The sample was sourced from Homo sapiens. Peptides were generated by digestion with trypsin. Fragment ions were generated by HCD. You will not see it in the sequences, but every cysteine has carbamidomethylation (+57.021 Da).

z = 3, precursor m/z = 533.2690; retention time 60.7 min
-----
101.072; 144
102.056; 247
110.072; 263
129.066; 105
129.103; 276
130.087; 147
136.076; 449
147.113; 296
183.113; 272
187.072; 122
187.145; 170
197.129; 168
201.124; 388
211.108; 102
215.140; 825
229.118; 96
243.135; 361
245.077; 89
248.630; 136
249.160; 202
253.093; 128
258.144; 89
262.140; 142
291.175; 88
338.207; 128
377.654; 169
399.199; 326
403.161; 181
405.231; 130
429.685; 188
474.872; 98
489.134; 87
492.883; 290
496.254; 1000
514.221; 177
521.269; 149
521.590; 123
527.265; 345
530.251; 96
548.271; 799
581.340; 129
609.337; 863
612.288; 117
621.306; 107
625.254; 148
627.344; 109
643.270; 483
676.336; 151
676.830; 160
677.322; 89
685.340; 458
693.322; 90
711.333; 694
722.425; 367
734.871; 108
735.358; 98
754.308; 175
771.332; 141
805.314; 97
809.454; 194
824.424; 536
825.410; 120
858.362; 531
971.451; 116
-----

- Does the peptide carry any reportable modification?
  Nope.

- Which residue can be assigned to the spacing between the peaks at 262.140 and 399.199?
  Measured gap 137.059 versus residue mass 137.059: a match to histidine (H).

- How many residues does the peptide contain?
  Its length is 13 residues.

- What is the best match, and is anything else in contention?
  {"EVERLLSQEDHDK": "99%"}

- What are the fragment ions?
  immonium Q = 101.072; a1+ = 102.056; immonium H = 110.072; y1-H2O+ = 129.103; y1-NH3+ = 130.087; y1+ = 147.113; a2+ = 201.124; b2-H2O+ = 211.108; b2+ = 229.118; internal ED = 245.077; b4-H2O++ = 248.630; internal DH = 253.093; y2+ = 262.140; y6-NH3++ = 377.654; y3+ = 399.199; b7-H2O++ = 405.231; y7++ = 429.685; b4-H2O+ = 496.254; y4+ = 514.221; p-H2O+++ = 527.265; b5-H2O+ = 609.337; y5-H2O+ = 625.254; b5+ = 627.344; y5+ = 643.270; y11-H2O++ = 676.336; y11-NH3++ = 676.830; y11++ = 685.340; b6-H2O+ = 722.425; y12++ = 734.871; y6-NH3+ = 754.308; y6+ = 771.332; b7-H2O+ = 809.454; y7+ = 858.362; y8+ = 971.451

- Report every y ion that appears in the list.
  y1, y2, y3, y4, y5, y6, y7, y8, y11 and y12.

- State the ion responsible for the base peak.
  The peak at m/z 496.254 comes from b4-H2O+, that is, the first 4 residues (EVER), charge 1+ after loss of water.